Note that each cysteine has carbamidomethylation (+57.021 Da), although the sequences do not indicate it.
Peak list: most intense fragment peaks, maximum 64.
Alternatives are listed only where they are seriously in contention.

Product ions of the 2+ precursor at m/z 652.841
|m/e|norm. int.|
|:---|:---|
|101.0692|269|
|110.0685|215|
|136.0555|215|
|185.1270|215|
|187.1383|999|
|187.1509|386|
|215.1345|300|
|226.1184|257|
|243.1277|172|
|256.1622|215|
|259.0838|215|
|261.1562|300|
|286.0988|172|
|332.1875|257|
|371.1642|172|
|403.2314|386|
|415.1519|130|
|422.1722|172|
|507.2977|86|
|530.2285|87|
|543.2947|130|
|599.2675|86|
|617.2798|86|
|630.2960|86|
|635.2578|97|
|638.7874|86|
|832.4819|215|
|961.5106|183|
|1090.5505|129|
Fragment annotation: 261.1562 (y2 +NK), 332.1875 (y3 +A), 403.2314 (y4 +A), 961.5106 (y10), 1090.5505 (y11 +E)
Rank 1: TLEESSALAAANK (0.90)
Mods: none; Matched intensity: 20%; Cleavages seen: 5 of 12; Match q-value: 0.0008; Organism: Klebsiella pneumoniae; Measured neutral mass: 1303.667 Da

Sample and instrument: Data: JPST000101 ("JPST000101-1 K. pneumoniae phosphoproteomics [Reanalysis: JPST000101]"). Organism: Klebsiella pneumoniae. Experimental condition: extract: phosphopeptide enrichment. Digestion of the proteins employed trypsin. Instrument of acquisition: TripleTOF 5600.